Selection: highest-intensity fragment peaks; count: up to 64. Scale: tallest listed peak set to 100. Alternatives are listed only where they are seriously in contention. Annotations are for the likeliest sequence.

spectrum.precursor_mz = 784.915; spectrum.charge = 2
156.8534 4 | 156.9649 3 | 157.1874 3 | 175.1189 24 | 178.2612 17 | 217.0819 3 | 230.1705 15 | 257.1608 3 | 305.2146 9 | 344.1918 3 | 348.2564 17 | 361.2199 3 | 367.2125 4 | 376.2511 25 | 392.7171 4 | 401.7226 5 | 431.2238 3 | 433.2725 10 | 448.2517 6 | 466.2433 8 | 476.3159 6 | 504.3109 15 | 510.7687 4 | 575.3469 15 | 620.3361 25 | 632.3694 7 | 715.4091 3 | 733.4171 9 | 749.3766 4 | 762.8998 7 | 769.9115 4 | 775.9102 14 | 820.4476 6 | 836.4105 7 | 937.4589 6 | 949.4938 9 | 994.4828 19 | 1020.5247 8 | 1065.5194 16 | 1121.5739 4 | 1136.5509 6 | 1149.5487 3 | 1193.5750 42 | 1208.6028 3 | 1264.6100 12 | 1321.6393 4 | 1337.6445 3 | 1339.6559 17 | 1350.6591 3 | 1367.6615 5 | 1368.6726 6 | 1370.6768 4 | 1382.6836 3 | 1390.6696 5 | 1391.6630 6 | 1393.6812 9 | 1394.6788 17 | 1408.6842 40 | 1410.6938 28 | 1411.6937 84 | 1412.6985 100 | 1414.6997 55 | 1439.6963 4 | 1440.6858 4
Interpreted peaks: y1 at 175.1189 | y3 at 361.2199 | y4 at 448.2517 | y6 at 620.3361 | y7 at 749.3766 | y8 at 836.4105 | y9 at 937.4589 | y10 at 994.4828 | y11 at 1065.5194 | y12 at 1136.5509 | y13 at 1193.5750 | b1 at 376.2511 | b2 at 433.2725 | b3 at 504.3109 | b4 at 575.3469 | b5 at 632.3694 | b6 at 733.4171 | b7 at 820.4476 | b8 at 949.4938 | b9 at 1020.5247 | b10 at 1121.5739 | b11 at 1208.6028 | y2-NH3 at 257.1608 | y3-NH3 at 344.1918 | y4-NH3 at 431.2238 | b6-H2O at 715.4091 | a1 at 348.2564 | a3 at 476.3159 | precursor-H2O++ at 775.9102 | intact tag at 305.2146
Peptide call: (tmtpro)-AGAAGTSEATSSVR
Est. probability: 99%
Alternatives: n/a
PTMs: a TMTpro tag on the N-terminus; Molecular formula: C57[13C]7H110N18[15N]2O25; Bonds covered: 12 of 13; Protein match: Basal cell adhesion molecule (Bcam, Q9R069); Location: 122-135; Order not shown by the fragments: S12-V13

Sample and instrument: The material is from Mus musculus. Sample details: material: heart. The sample was digested using trypsin. MS2 spectra: HCD, acquired on Orbitrap Fusion Lumos.